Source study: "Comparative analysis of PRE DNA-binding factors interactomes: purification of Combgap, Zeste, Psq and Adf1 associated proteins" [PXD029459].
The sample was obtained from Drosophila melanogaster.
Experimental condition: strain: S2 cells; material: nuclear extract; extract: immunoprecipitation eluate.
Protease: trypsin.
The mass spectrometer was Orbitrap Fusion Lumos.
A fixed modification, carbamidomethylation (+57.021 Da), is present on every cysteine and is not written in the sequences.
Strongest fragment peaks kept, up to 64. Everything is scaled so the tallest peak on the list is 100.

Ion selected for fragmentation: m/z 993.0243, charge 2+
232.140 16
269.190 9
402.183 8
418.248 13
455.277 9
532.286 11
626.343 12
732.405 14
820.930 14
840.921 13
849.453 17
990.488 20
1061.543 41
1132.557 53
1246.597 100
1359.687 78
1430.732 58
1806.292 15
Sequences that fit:
1. ISSGPIALNASNQSLNSVGR | 0.99
Monoisotopic mass: 1984.0338 Da
Error: +0.1 ppm
Bond coverage: 11 of 19
Residues the ladder does not order: I1-S3, P5-I6, S11-Q13, S14-L15, S17-V18, G19-R20
Peak labels:
mz,ion
1246.597,y12
1359.687,y13
1430.732,y14
1132.557,y11
1061.543,y10
849.453,y17²⁺
232.140,y2
820.930,y16²⁺
732.405,y7
840.921,y17-NH3²⁺
418.248,y4
626.343,b7
532.286,y5